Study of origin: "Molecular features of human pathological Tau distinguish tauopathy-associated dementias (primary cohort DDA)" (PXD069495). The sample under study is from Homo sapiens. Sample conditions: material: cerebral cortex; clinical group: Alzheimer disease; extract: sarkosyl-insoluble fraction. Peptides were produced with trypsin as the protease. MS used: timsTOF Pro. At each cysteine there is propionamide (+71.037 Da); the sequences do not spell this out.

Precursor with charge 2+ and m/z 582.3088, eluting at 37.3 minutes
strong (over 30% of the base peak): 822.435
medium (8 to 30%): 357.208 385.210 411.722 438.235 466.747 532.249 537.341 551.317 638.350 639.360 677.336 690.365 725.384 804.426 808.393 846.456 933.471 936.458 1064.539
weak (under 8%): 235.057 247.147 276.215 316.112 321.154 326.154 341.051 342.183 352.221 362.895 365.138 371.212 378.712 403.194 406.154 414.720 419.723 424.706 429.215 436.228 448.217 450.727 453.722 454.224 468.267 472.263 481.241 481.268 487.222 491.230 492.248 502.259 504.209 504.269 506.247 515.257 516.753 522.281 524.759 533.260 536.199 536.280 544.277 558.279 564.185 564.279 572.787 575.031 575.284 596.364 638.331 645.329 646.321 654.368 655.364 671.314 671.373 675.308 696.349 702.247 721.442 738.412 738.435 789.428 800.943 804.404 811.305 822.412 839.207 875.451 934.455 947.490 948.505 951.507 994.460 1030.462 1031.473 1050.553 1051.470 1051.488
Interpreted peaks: 438.235 = y4, 551.317 = y5, 638.350 = y6, 725.384 = y7, 822.435 = y8, 411.722 = y8++, 1064.539 = y10, 804.426 = y8-H2O, 933.471 = y9-NH3, 466.747 = y9-H2O++, 385.210 = int(PSSL)
Best hit: VNQPSSLFGSK, probability 99%
Calculated mass: 1162.5982 Da
Precursor mass error: +4.1 ppm
Bond coverage: 6 of 10
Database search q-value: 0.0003
Measured neutral mass: 1162.603 Da
Cleavage: one end was not made by the enzyme
Residues the ladder does not order: N2-Q3, F8-K11